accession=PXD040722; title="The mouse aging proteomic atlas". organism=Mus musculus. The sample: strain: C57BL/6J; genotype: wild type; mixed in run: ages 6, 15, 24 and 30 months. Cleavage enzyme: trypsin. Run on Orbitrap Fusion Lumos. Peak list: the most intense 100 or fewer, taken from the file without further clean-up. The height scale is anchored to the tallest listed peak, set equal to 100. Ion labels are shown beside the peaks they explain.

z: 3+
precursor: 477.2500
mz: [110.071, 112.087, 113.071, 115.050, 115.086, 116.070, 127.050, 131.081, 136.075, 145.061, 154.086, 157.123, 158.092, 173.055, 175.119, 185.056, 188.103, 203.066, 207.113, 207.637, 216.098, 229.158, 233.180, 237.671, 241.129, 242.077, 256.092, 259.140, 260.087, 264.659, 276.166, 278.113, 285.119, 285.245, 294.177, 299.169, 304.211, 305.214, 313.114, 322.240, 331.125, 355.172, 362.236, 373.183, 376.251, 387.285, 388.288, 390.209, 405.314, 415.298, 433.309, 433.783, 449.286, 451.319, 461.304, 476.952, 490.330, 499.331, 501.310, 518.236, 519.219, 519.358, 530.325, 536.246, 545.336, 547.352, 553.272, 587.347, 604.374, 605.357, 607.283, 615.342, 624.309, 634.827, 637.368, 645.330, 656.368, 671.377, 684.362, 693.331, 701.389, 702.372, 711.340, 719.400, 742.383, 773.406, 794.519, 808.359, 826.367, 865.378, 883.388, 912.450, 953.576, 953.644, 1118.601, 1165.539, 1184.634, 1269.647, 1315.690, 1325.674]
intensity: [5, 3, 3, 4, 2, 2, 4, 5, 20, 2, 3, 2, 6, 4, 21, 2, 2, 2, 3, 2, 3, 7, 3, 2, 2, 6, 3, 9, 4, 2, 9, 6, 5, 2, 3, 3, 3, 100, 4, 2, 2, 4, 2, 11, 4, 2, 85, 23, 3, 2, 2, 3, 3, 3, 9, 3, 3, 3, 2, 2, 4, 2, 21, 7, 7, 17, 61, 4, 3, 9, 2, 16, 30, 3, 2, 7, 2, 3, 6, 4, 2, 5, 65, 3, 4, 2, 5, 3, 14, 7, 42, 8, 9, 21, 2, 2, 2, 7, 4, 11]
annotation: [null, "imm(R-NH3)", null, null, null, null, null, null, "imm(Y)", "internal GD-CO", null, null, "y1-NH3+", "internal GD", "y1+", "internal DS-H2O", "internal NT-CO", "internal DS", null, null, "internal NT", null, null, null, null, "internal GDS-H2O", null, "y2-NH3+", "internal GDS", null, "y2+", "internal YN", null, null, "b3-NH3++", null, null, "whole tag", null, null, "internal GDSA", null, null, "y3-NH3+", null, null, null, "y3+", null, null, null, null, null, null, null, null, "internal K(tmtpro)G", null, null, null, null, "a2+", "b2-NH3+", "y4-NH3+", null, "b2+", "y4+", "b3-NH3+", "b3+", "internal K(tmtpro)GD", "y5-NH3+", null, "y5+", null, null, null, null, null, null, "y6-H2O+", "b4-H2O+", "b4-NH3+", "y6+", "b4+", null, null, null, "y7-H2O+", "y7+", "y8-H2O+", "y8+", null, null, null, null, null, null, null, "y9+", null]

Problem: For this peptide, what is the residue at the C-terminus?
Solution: Arginine [R].

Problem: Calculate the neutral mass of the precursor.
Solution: From (m/z − 1.00728) × 3 we get 1428.728 Da.

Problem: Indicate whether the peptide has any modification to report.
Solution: Yes, it is modified: a TMTpro tag on K2.

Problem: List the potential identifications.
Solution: NK(tmtpro)GDSAYNTR
Confidence: secure, 99%

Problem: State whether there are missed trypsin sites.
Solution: 1 missed: after K2.

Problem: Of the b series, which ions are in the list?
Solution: b2, b3 and b4.

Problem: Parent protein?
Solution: Integrin alpha-1 (Itga1, Q3V3R4), residues 846 to 855.

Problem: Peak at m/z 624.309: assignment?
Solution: It is y5+ at m/z 624.309: the last 5 residues (AYNTR), charge 1+.